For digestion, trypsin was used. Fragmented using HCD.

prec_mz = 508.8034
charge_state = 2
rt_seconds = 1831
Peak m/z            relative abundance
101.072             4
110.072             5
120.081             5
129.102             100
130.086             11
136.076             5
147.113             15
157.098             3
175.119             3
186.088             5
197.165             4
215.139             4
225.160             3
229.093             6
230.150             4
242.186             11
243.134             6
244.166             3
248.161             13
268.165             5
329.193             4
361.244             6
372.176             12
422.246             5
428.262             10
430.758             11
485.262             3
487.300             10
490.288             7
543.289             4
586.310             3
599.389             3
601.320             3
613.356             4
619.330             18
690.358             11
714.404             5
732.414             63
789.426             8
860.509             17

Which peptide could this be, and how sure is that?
{"[+43.0058]-LKLEELTK": 0.90}

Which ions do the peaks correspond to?
a1 = 129.10 | y1-17 = 130.09 | y1 = 147.11 | b1 = 157.10 | internal-LT = 215.14 | y2-18 = 230.15 | internal-KL = 242.19 | internal-LE = 243.13 | y2 = 248.16 | b2-17 = 268.17 | y3 = 361.24 | internal-LEE = 372.18 | y7-17^2+ = 422.25 | y7^2+ = 430.76 | internal-LEEL = 485.26 | y4 = 490.29 | y5-18 = 601.32 | y5 = 619.33 | y6-18 = 714.40 | y6 = 732.41 | y7 = 860.51

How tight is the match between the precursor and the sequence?
A theoretical m/z of 508.8030 puts the error at +0.9 ppm.

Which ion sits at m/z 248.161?
Ion y2 is the peak at m/z 248.161: the last 2 residues (TK), charge 1+.

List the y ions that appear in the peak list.
y1, y2, y3, y4, y5, y6 and y7.

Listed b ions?
b1.